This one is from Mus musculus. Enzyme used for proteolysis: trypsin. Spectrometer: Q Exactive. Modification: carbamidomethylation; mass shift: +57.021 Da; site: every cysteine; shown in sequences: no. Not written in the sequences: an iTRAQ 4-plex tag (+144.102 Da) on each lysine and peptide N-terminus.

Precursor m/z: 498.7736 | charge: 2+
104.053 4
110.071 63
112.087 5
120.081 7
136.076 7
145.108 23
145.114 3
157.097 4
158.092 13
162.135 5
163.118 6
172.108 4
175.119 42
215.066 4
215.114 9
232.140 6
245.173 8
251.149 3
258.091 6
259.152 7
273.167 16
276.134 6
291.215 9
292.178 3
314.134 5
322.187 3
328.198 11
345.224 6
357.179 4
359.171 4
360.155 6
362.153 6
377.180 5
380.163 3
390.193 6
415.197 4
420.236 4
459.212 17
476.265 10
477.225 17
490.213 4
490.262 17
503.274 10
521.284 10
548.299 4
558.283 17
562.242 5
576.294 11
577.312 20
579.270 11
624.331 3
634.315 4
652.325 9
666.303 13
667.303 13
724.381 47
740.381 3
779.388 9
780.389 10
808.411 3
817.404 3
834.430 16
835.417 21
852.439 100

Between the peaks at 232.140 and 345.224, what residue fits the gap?
The gap comes to 113.084. The residue that fits is leucine or isoleucine (L/I), residue mass 113.084.

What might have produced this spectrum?
QFTMLGR
Conf.: 0.99

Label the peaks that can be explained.
M immonium at 104.053, R-NH3 immonium at 112.087, F immonium at 120.081, intact tag at 145.108, y(1)-NH3 at 158.092, y(1) at 175.119, y(2)-NH3 at 215.114, y(2) at 232.140, a(1) at 245.173, b(1) at 273.167, y(3)-NH3 at 328.198, y(3) at 345.224, internal-FTM-H2O at 362.153, internal-FTM at 380.163, b(2) at 420.236, y(4) at 476.265, p-NH3 2+ at 490.262, b(3)-H2O at 503.274, b(3) at 521.284, y(5) at 577.312, a(4) at 624.331, b(4)-H2O at 634.315, b(4) at 652.325, y(6) at 724.381

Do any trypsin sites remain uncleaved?
Zero missed sites.